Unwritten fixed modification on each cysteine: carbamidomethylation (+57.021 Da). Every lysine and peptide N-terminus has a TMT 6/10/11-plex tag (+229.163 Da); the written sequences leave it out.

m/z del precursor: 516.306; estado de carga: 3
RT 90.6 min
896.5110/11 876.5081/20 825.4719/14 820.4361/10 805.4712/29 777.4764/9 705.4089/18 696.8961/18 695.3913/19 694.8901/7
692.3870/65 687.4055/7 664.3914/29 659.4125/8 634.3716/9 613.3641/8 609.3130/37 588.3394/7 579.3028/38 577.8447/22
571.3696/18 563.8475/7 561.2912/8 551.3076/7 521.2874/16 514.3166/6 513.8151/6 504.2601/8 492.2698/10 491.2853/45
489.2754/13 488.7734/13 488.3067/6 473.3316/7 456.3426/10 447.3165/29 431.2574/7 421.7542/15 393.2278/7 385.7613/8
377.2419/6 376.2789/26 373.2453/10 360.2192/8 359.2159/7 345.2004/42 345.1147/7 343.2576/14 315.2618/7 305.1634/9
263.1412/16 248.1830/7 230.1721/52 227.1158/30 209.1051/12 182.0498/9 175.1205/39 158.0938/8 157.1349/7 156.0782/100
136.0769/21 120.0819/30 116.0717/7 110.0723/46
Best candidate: LLDRDALQAFR
Conf.: 99%
Also possible: none
Mods: only the fixed ones
Calculated mass: 1545.8830 Da
Explained intensity: 31%
Cleavages seen: 10 of 10
From protein: Pyruvate:ferredoxin oxidoreductase (Dhaf_0054, B8FY18)
Organism: Desulfitobacterium hafniense
Residues whose order the peaks leave open: none
Peak labels:
230.1721: cleaved tag
175.1205: y1
120.0819: Imm-F
577.8447: b8(2+)
705.4089: y6
571.3696: b3
521.2874: y4
421.7542: b5(2+)
343.2576: b1
825.4719: b5-17
489.2754: y8(2+) M+1
488.7734: y8(2+)
896.5110: b6-17
456.3426: b2
820.4361: y7
305.1634: y2-17
634.3716: y5
613.3641: b9(2+)
158.0938: y1-17
504.2601: y4-17
315.2618: a1
393.2278: y3
514.3166: b7(2+) M+1
513.8151: b7(2+)

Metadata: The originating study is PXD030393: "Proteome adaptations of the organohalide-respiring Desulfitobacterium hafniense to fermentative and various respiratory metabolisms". The specimen is from Desulfitobacterium hafniense DCB-2. Protein cleavage by trypsin. Recorded with HCD fragmentation (instrument: Orbitrap Fusion Lumos).